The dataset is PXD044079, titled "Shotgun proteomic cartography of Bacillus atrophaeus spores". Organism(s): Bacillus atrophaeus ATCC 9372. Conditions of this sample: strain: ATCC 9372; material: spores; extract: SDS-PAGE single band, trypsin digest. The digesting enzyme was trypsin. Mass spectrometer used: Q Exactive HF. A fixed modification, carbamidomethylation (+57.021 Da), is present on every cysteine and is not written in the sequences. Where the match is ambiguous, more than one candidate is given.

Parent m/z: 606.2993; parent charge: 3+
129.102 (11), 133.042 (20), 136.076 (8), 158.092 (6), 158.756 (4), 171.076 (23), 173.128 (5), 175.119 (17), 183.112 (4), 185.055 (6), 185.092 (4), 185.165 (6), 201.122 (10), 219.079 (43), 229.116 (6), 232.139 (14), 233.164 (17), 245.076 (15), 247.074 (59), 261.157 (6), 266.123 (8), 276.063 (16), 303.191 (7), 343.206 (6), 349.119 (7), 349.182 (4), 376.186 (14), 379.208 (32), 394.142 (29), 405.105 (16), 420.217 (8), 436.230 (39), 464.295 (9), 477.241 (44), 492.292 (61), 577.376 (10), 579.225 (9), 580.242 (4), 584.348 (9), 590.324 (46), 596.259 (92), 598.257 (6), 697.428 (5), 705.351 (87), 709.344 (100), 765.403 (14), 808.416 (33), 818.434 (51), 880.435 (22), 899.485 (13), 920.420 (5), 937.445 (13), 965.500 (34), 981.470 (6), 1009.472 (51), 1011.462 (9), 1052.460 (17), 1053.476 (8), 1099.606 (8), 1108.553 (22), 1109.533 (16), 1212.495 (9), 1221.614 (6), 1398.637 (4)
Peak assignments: y6 709.344 | y5 596.259 | b5 492.292 | b9 1009.472 | y4 436.230 | y7 808.416 | b4 379.208 | b8 880.435 | b10 1108.553 | imm. C(cam) 133.042 | y1 175.119 | CD internal 276.063 | CDE internal 405.105 | DE internal 245.076 | y2 232.139 | b7 765.403 | y8 937.445 | EV-CO internal 201.122 | a5 464.295 | y10 1212.495 | y5-NH3 579.225 | b3 266.123 | b6²⁺ 303.191 | y1-NH3 158.092 | b11 1221.614 | EV internal 229.116 | y8-NH3 920.420
Likeliest peptide: HGALLICDEVICGFGR - 0.99
Mods: only the fixed ones
Molecular formula: C78H125N23O23S2
Theoretical neutral mass: 1815.8760 Da
Mass error: +0.0 ppm
Explained intensity: 50%
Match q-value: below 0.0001
Source protein: Aminotransferase (BATR1942_02230, A0ABM5LUG0)
Protein positions: 240-255
Taxon: Bacillus atrophaeus
Precursor neutral mass: 1815.876 Da
Residues the ladder does not order: H1-A3, G13-F14
Likely co-fragmented peptide: DMFIDIGASSR, 2+, precursor 606.29. Ions: b2 247.074 | y3 349.182 | b3 394.142 | y4 420.217 | y5 477.241 | y6 590.324 | y7 705.351 | y8 818.434 | y9 965.500